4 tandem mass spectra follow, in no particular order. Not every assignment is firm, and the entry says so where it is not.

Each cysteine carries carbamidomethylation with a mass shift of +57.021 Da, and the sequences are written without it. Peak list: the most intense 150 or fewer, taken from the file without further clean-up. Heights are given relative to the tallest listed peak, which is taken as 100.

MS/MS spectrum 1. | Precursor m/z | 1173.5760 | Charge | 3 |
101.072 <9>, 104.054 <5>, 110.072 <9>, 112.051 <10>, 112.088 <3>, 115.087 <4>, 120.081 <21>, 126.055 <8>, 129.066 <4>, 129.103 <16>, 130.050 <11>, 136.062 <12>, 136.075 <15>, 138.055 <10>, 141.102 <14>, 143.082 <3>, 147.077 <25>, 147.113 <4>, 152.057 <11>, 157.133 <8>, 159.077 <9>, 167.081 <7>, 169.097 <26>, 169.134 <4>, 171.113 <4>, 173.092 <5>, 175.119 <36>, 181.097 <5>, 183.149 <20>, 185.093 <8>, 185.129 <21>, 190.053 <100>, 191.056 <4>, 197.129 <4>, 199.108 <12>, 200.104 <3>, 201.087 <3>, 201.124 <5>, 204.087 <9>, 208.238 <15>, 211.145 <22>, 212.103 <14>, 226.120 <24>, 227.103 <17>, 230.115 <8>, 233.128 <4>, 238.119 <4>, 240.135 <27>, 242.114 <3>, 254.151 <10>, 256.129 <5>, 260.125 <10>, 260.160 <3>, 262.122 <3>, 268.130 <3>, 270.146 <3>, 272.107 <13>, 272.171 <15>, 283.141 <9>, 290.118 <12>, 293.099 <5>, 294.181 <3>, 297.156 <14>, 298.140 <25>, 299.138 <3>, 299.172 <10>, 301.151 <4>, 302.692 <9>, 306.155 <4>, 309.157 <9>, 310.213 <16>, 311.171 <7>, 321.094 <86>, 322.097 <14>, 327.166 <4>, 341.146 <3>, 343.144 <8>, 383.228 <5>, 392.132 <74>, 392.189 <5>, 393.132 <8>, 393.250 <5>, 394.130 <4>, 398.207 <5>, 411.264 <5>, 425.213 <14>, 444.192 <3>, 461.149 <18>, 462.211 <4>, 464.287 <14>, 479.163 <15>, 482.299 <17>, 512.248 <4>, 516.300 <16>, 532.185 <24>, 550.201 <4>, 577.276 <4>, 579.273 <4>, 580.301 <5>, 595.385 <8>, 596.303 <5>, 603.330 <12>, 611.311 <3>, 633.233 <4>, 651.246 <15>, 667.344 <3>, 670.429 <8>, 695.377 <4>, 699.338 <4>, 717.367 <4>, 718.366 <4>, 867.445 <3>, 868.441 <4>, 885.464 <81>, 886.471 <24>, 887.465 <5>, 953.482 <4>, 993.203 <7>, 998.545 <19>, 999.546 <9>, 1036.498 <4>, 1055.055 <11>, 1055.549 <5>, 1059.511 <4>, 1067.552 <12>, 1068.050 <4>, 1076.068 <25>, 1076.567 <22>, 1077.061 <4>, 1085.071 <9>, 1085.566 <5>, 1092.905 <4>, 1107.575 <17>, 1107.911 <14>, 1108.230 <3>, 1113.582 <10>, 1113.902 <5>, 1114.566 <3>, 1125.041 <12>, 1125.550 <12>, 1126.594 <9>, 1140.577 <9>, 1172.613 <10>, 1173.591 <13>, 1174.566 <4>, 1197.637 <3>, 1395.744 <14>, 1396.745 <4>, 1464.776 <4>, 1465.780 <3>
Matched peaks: 175.119 [y1 +R], 306.155 [y2 +M], 516.300 [y4 +PI], 603.330 [y5 +S], 717.367 [y6 +N], 885.464 [y8 +PA], 998.545 [y9 +L], 1126.594 [y10 +Q], 1197.637 [y11 +A], 1395.744 [y13 +PT], 190.053 [b1 +[Acetyl]-M[Oxidation]], 321.094 [b2 +M], 392.132 [b3 +A], 479.163 [b4 +S], 550.201 [b5 +A], 651.246 [b6 +T], 867.445 [y8-H2O], 868.441 [y8-NH3], 1464.776 [y14-H3PO4], 461.149 [b4-H2O], 532.185 [b5-H2O], 633.233 [b6-H2O], 293.099 [a2], 212.103 [int(ASA-H2O)], 230.115 [int(ASA)], 242.114 [int(SAT-H2O)], 260.125 [int(SAT)], 270.146 [int(ATP)], 272.107 [int(MAS-H2O)], 283.141 [int(PAN)], 290.118 [int(MAS)], 297.156 [int(PQA)], 301.151 [int(TAQ)], 310.213 [int(PIV)], 383.228 [int(ATPI)], 425.213 [int(PQAQ)], 482.299 [int(PIVTA)], 512.248 [int(PQAQS)], 595.385 [int(PIVTAL)], 101.072 [Imm-Q], 104.054 [Imm-M], 112.088 [Imm-R-NH3], 191.056 [b1 13C], 322.097 [b2 13C], 393.132 [b3 13C], 718.366 [y6 13C], 886.471 [y8 13C], 999.546 [y9 13C], 1396.745 [y13 13C], 1465.780 [y14-H3PO4 13C]
Interpretation: [Acetyl]-M[Oxidation]MASATPIVTALPQAQSTVS[Phospho]PTAQLPANSPIMR [60%]; or [Acetyl]-M[Oxidation]MASATPIVT[Phospho]ALPQAQSTVSPTAQLPANSPIMR [10%]; or [Acetyl]-M[Oxidation]MASATPIVTALPQAQST[Phospho]VSPTAQLPANSPIMR [5%]; or [Acetyl]-M[Oxidation]MASATPIVTALPQAQS[Phospho]TVSPTAQLPANSPIMR [5%]
The fragments leave the site open.
Observed mass: 3517.706 Da

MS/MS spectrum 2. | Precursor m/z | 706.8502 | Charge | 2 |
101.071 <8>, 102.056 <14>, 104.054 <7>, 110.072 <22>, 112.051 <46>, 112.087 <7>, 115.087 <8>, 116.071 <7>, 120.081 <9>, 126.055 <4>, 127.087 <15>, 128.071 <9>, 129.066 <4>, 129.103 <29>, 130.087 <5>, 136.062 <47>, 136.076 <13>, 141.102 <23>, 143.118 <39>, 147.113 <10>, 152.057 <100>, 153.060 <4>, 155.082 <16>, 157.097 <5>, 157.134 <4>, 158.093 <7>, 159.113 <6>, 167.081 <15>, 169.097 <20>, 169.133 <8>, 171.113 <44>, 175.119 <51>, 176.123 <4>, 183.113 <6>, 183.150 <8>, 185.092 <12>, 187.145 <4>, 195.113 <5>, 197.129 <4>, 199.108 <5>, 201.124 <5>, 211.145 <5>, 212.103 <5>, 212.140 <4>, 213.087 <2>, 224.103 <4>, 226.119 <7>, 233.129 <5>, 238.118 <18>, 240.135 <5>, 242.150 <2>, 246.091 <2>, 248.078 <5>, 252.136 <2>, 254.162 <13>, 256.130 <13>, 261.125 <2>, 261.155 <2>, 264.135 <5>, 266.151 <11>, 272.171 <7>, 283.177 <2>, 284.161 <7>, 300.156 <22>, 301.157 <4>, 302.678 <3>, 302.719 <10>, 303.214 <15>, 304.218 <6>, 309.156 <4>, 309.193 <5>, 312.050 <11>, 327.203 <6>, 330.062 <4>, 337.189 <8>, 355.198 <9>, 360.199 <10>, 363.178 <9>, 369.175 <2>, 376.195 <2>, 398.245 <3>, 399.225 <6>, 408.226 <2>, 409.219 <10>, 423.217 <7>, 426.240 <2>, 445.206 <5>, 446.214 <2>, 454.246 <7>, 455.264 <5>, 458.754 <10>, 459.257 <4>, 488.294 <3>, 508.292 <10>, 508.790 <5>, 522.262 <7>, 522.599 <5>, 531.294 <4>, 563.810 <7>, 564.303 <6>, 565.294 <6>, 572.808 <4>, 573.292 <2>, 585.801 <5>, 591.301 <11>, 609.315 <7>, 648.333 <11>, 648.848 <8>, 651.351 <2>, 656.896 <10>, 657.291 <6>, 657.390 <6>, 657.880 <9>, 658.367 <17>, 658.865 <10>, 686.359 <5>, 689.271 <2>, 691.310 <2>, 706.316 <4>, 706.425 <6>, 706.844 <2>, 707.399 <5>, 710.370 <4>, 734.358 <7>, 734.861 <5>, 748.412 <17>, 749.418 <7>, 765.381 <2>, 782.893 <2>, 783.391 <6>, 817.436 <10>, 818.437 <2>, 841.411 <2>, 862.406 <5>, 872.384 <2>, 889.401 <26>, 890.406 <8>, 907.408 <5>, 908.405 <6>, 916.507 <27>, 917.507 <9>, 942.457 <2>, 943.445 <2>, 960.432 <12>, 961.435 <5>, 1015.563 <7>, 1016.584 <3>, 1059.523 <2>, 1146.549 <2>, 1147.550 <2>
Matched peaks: 175.119 [y1 +R], 360.199 [y3 +GQ], 488.294 [y4 +K], 748.412 [y6 +PY], 171.113 [b2 +GL], 300.156 [b3 +E], 399.225 [b4 +V], 158.093 [y1-NH3], 817.436 [y7-H3PO4], 409.219 [y7-H3PO4 2+], 916.507 [y8-H3PO4], 458.754 [y8-H3PO4 2+], 1015.563 [y9-H3PO4], 508.292 [y9-H3PO4 2+], 572.808 [y10-H3PO4 2+], 143.118 [a2], 101.071 [Imm-Q], 102.056 [Imm-E], 112.087 [Imm-R-NH3], 136.076 [Imm-Y], 176.123 [y1 13C], 301.157 [b3 13C], 459.257 [y8-H3PO4 2+ 13C], 508.790 [y9-H3PO4 2+ 13C], 749.418 [y6 13C], 818.437 [y7-H3PO4 13C], 917.507 [y8-H3PO4 13C]
Interpretation: GLEVVS[Phospho]PYKGQR [99%]
Mods: phosphorylation on S6; Formula: C59H98N17O21P; Monoisotopic mass: 1411.6861 Da; Precursor error: -0.2 ppm; Intensity explained: 26%; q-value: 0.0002; Observed mass: 1411.686 Da; Order taken from the database: G1-L2, V5-S6, P7-Y8, G10-Q11

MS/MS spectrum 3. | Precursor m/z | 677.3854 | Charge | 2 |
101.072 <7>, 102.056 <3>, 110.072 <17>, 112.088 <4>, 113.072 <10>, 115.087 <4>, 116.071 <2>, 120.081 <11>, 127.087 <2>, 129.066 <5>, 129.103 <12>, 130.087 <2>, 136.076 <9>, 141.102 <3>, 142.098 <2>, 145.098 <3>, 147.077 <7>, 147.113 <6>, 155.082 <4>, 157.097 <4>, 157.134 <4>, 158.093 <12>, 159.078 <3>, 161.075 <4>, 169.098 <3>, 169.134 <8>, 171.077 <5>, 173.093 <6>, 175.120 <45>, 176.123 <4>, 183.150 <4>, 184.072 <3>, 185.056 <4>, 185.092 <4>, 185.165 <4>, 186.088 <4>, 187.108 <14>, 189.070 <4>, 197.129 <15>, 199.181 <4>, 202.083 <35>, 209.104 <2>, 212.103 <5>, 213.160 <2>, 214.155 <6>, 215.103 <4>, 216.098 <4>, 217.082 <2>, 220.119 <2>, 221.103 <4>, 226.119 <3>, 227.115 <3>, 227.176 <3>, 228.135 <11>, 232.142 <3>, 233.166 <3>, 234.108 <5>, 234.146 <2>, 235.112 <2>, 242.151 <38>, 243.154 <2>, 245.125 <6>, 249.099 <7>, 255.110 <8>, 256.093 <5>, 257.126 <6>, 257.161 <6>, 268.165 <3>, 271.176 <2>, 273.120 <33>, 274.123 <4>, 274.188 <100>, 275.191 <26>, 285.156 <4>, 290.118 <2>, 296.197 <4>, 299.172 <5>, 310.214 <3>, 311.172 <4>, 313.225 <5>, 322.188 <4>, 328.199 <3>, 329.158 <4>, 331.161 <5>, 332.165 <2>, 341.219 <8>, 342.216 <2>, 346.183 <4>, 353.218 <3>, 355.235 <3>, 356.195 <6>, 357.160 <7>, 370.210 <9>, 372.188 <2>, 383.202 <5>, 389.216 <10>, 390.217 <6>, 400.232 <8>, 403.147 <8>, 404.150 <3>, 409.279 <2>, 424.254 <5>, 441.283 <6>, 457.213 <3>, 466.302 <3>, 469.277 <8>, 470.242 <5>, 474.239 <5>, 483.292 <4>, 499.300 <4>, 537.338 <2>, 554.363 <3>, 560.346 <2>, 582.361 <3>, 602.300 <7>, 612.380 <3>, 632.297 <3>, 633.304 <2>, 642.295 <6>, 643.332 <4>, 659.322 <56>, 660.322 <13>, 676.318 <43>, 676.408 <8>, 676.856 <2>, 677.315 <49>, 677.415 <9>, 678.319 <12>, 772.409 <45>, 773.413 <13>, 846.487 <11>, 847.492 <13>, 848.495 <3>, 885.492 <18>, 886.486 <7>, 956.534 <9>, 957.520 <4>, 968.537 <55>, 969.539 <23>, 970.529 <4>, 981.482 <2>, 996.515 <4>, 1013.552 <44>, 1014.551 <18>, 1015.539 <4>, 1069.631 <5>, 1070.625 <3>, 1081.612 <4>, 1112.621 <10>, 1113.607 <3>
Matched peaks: 175.120 [y1 +R], 232.142 [y2 +G], 346.183 [y3 +N], 474.239 [y4 +Q], 602.300 [y5 +Q], 659.322 [y6 +G], 772.409 [y7 +I], 885.492 [y8 +L], 956.534 [y9 +A], 1013.552 [y10 +G], 1112.621 [y11 +V], 129.066 [b2 +GA], 242.151 [b3 +I], 341.219 [b4 +V], 469.277 [b6 +GA], 582.361 [b7 +L], 158.093 [y1-NH3], 329.158 [y3-NH3], 457.213 [y4-NH3], 642.295 [y6-NH3], 996.515 [y10-NH3], 101.072 [a2], 214.155 [a3], 313.225 [a4], 441.283 [a6], 554.363 [a7], 228.135 [int(VGA)], 299.172 [int(IGQ)], 355.235 [int(GALI)], 112.088 [Imm-R-NH3], 176.123 [y1 13C], 243.154 [b3 13C], 660.322 [y6 13C], 773.413 [y7 13C], 1014.551 [y10 13C]
Interpretation: GAIVGALIGQQNGR [99%]
Mods: none; Formula: C57H100N20O18; Monoisotopic mass: 1352.7524 Da; Precursor error: +2.8 ppm; Intensity explained: 33%; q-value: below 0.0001; Observed mass: 1352.756 Da; Order taken from the database: G1-A2

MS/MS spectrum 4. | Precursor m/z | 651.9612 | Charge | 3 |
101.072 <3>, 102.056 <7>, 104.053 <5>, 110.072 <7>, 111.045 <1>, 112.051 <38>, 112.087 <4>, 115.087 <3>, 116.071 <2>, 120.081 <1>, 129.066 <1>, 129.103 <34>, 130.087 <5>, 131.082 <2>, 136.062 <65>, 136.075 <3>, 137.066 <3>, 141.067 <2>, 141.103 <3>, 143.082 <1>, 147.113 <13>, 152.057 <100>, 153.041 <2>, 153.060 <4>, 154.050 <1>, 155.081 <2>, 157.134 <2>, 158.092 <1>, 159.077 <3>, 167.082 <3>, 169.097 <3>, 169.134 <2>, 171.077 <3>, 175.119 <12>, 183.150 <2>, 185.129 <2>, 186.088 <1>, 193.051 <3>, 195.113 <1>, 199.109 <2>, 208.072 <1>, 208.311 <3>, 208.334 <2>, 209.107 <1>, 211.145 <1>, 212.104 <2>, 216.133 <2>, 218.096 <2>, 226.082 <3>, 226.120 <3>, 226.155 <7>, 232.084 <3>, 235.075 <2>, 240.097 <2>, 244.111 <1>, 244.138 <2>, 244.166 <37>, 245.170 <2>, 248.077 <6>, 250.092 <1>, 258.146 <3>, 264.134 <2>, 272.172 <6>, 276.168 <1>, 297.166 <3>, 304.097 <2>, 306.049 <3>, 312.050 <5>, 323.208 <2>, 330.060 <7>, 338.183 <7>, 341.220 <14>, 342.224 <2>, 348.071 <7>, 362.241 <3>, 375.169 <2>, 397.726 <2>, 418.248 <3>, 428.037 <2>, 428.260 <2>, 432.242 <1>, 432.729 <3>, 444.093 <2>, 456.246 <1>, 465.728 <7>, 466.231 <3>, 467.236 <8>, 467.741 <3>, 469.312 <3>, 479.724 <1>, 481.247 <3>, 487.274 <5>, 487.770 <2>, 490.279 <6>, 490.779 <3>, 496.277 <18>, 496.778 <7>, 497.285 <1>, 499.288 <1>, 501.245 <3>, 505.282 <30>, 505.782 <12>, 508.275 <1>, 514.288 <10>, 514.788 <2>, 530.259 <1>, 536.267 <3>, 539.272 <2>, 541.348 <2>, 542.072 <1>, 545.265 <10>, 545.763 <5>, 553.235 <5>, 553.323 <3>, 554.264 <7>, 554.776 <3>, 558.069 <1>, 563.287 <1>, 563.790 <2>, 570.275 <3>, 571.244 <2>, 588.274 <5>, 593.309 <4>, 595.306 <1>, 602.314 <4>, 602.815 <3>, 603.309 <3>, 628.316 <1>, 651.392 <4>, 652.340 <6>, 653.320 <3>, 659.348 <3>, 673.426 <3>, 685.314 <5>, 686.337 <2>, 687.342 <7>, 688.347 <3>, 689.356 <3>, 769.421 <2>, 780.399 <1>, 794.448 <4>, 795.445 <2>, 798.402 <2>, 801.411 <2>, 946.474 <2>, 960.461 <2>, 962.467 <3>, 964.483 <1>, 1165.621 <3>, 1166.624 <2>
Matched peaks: 147.113 [y1 +K], 244.166 [y2 +P], 341.220 [y3 +P], 469.312 [y4 +K], 769.421 [y7 +NAD], 501.245 [b4], 588.274 [b5 +S], 687.342 [b6 +V], 129.103 [y1-H2O], 130.087 [y1-NH3], 226.155 [y2-H2O], 323.208 [y3-H2O], 571.244 [b5-NH3], 479.724 [b9-H3PO4 2+], 101.072 [a1], 659.348 [a6], 102.056 [Imm-E], 104.053 [Imm-M], 112.087 [Imm-R-NH3], 245.170 [y2 13C], 342.224 [y3 13C], 688.347 [b6 13C]
Interpretation: QRTDSVMS[Phospho]AENADKPPK [90%]
Mods: phosphorylation on S8; Formula: C76H129N24O32PS; Monoisotopic mass: 1952.8663 Da; Precursor error: -2.3 ppm; Intensity explained: 21%; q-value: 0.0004; Observed mass: 1952.862 Da; Order taken from the database: Q1-D4, M7-E10, N11-D13

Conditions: The sample originates from Neurospora crassa. The peptides result from digestion with trypsin. Data were collected on Q Exactive.